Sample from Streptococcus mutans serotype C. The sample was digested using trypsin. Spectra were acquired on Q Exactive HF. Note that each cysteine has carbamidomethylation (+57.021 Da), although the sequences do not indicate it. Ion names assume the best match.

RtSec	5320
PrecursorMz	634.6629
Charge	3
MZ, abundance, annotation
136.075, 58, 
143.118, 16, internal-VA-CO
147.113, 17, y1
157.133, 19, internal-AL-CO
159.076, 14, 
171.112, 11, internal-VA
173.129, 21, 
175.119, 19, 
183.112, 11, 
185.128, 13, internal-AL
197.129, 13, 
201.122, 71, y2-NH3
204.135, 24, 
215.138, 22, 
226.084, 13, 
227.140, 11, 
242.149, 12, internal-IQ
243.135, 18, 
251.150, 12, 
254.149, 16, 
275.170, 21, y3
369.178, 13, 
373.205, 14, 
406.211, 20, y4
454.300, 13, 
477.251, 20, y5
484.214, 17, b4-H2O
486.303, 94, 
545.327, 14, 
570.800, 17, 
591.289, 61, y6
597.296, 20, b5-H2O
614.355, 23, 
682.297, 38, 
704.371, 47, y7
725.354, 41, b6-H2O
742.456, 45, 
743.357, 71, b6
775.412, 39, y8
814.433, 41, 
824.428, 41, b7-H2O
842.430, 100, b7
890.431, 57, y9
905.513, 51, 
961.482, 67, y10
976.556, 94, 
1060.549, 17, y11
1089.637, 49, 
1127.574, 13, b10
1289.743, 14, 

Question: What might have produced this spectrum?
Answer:
  ETDRIQVVADALNAMGAK | 99%